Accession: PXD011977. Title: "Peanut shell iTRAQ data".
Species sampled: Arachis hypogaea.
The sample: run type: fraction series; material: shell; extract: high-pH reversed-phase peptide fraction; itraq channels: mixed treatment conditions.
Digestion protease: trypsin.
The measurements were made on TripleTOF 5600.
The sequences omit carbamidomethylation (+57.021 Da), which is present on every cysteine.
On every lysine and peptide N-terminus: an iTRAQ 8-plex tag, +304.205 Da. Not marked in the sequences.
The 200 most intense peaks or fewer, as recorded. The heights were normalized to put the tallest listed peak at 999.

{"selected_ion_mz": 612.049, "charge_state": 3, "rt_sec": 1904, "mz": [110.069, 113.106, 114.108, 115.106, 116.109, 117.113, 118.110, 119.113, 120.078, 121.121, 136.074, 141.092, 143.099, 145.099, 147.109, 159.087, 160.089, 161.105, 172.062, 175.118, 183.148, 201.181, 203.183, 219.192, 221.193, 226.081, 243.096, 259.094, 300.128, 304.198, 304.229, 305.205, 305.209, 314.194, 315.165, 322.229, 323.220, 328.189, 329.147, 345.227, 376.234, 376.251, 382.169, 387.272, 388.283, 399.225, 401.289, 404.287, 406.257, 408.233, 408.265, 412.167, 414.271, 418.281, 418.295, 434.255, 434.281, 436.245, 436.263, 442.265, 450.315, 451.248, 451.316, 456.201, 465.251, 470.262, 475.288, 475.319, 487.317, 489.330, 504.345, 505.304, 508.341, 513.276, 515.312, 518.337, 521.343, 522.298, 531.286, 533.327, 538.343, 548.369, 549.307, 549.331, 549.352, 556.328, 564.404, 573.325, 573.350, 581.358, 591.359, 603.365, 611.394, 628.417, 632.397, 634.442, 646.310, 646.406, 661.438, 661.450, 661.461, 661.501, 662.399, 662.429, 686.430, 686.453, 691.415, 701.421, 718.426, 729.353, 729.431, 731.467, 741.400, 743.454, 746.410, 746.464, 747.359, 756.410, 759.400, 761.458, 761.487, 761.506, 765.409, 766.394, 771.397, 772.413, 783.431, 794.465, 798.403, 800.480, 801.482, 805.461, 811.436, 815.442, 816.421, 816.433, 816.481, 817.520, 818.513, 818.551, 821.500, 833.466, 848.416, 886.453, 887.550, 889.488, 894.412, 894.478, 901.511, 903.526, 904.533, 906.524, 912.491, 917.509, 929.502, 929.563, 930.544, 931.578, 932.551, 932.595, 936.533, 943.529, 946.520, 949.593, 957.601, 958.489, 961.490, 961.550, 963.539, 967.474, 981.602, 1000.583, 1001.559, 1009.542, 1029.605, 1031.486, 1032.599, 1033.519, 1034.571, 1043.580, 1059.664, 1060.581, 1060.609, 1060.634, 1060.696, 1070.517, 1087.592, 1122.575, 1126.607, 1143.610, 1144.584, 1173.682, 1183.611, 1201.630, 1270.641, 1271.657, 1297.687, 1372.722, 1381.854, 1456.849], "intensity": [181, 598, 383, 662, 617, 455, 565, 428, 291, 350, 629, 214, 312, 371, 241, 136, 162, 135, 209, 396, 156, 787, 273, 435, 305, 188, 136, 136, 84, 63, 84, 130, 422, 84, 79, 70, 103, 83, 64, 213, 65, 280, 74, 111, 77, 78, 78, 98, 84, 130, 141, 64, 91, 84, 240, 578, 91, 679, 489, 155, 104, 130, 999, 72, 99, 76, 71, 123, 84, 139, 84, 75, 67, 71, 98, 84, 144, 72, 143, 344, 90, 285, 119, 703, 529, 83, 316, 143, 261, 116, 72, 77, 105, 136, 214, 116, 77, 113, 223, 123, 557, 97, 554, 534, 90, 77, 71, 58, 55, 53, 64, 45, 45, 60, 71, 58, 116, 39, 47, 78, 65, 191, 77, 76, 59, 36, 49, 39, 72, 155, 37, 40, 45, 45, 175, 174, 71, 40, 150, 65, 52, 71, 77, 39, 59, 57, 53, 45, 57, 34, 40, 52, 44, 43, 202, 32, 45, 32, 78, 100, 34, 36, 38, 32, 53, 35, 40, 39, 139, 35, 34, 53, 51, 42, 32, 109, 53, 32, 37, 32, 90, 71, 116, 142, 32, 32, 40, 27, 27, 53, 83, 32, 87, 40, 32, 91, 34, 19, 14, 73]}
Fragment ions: 451.316 y1, 564.404 y2, 661.450 y3, 436.245 b1, 549.331 b2, 662.429 b3, 761.487 b4, 818.513 b5, 932.551 b6, 1060.609 b7, 1173.682 b8, 1381.854 y10-NH3, 1043.580 b7-NH3, 408.265 a1, 521.343 a2, 305.209 whole tag, 113.106 reporter, 114.108 reporter, 115.106 reporter, 116.109 reporter, 117.113 reporter, 118.110 reporter, 119.113 reporter, 121.121 reporter
Call: MIIVGNQLPLK - confident
Mods: only the fixed ones
Calculated monoisotopic mass: 1833.1371 Da
Intensity explained: 29%
Bond coverage: 10 of 10
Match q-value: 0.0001
Observed mass: 1833.125 Da